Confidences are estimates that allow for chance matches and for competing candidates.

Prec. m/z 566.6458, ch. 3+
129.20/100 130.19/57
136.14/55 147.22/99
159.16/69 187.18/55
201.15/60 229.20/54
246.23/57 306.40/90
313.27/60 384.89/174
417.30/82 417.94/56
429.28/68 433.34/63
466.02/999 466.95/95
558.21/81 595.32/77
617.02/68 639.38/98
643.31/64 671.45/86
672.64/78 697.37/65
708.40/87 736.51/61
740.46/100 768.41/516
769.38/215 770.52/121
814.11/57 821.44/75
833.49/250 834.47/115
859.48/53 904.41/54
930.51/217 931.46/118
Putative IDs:
* ASNRPLEPPSEFIIK (confident, 99%)
Modified residues: none
Monoisotopic mass: 1696.9148 Da
Bond coverage: 9 of 14
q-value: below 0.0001
Protein: Cadherin-24 (Cdh24, Q6PFX6)
Protein positions: 125-139
Neutral mass: 1696.916 Da
Explained peaks: y1 +K (147.22), y3 2+ +II (187.18), y6 +SEF (736.51), y7 +P (833.49), y7 2+ (417.30), y8 +P (930.51), y8 2+ (466.02), y14 2+ (814.11), b2 +AS (159.16), b4 +NR (429.28), b6 +PL (639.38), b7 +E (768.41), b7 2+ (384.89), b8 2+ +P (433.34), y1-H2O (129.20), a7 (740.46), b7 13C (769.38), y7 13C (834.47), y8 13C (931.46)

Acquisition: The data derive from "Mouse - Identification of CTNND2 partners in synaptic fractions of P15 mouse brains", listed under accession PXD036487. The sample derives from Mus musculus. Conditions of this sample: strain: Swiss; material: brain synaptic membrane fraction; time: postnatal day 15. Digestion of the proteins employed trypsin. Instrument and fragmentation method: Orbitrap Fusion, HCD. Fragments were measured at unit resolution, so match them within 0.5 m/z.